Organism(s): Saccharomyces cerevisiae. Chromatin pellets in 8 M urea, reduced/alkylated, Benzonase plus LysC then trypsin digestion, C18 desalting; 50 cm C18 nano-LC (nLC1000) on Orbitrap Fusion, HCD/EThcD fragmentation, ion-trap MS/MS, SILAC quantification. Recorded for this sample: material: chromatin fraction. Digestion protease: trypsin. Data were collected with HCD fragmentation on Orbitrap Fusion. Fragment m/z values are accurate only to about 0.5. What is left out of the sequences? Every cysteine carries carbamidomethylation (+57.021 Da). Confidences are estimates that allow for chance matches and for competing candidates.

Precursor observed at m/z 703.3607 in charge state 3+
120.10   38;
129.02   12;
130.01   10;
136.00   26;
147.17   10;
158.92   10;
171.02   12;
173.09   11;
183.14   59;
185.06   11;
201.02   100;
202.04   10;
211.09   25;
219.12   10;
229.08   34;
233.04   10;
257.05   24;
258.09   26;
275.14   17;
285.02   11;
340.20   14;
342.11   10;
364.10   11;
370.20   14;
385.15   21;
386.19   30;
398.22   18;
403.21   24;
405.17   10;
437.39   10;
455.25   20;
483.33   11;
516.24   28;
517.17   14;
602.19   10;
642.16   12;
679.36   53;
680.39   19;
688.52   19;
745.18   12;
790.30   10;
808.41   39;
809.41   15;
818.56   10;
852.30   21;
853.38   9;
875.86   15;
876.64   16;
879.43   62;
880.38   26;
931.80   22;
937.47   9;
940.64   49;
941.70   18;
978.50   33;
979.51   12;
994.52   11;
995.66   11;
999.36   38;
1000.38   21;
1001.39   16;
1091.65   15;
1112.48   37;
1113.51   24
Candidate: EVEDFLHFIVAEYIQQK
Confidence: confident
Modifications: none
Elemental formula: C99H146N22O29
Theoretical neutral mass: 2107.0626 Da
Precursor error: -1.1 ppm
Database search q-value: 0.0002
Organism: Saccharomyces cerevisiae
Neutral mass: 2107.060 Da
Order not shown by the fragments: E1-V2, H7-F8
Ions assigned: 120.10: imm. F; 136.00: imm. Y; 147.17: y1; 201.02: a2; 211.09: b2-H2O; 229.08: b2; 258.09: y2-NH3; 275.14: y2; 340.20: y5++ or b3-H2O; 386.19: y3-NH3; 403.21: y3; 455.25: b4-H2O; 516.24: y4; 602.19: b5-H2O; 679.36: y5; 680.39: y5 isotope; 688.52: y11++; 745.18: y12++; 808.41: y6; 809.41: y6 isotope; 818.56: y13++; 875.86: y14++; 879.43: y7; 880.38: y7 isotope; 940.64: y15++; 978.50: y8; 979.51: y8 isotope; 1091.65: y9; 1112.48: b9-H2O; 1113.51: b9-H2O isotope